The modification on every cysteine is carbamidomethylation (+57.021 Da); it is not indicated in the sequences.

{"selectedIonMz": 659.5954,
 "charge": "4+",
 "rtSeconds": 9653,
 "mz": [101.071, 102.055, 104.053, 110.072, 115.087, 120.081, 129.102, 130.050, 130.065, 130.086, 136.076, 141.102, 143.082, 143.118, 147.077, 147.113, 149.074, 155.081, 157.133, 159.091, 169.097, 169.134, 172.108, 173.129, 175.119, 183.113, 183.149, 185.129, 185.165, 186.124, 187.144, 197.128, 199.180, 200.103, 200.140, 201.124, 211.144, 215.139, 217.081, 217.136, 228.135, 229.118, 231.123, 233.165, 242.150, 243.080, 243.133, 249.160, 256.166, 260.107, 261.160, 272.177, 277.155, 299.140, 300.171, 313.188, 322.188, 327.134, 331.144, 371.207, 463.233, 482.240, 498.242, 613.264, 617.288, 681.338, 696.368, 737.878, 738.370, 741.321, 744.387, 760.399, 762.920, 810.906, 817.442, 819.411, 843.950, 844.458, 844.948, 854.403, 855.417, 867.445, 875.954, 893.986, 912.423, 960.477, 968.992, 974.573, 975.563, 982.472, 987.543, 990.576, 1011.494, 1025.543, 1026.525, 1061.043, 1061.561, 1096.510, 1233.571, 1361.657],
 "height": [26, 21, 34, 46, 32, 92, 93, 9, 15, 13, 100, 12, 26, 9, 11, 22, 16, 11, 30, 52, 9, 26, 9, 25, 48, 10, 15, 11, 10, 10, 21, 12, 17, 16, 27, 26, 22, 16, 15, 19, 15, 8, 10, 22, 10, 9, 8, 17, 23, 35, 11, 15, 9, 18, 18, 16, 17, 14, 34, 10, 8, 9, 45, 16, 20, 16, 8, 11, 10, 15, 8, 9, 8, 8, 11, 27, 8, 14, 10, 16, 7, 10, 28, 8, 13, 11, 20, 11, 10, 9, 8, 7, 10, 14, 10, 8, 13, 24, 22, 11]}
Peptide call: AAIMQALWLYIKHNQLQDGHER
Confidence in the match: 99%
Molecular formula: C118H183N35O32S | Calculated mass: 2634.3489 Da | Mass error: +1.4 ppm | Cleavages seen: 17 of 21 | Protein's organism: Homo sapiens | Order not shown by the fragments: M4-Q5, G19-E21
Peak labels:
- imm Q, 101.071
- imm E, 102.055
- imm M, 104.053
- imm H, 110.072
- a2, 115.087
- imm Y, 136.076
- b2, 143.082
- imm W, 159.091
- y1, 175.119
- b3, 256.166
- int. QAL, 313.188
- int. MQA, 331.144
- int. ALW, 371.207
- int. WLY, 463.233
- y4, 498.242
- y5, 613.264
- y10^2, 617.288
- y11^2, 681.338
- y12^2, 737.878
- y6, 741.321
- y13-NH3^2, 810.906
- y13^2, 819.411
- y7, 854.403
- b8-H2O, 867.445
- y14^2, 875.954
- y15-NH3^2, 960.477
- y15^2, 968.992
- y8, 982.472
- y16^2, 1025.543
- y17^2, 1061.043
- y9, 1096.510
- y10, 1233.571
- y11, 1361.657

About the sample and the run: Organism of origin: Homo sapiens. Sample conditions: material: peripheral blood mononuclear cells; treatment: untreated control; extract: nuclear proteins; method: Q Exactive LC-MS/MS. Cleavage enzyme: trypsin. MS/MS fragmentation: HCD.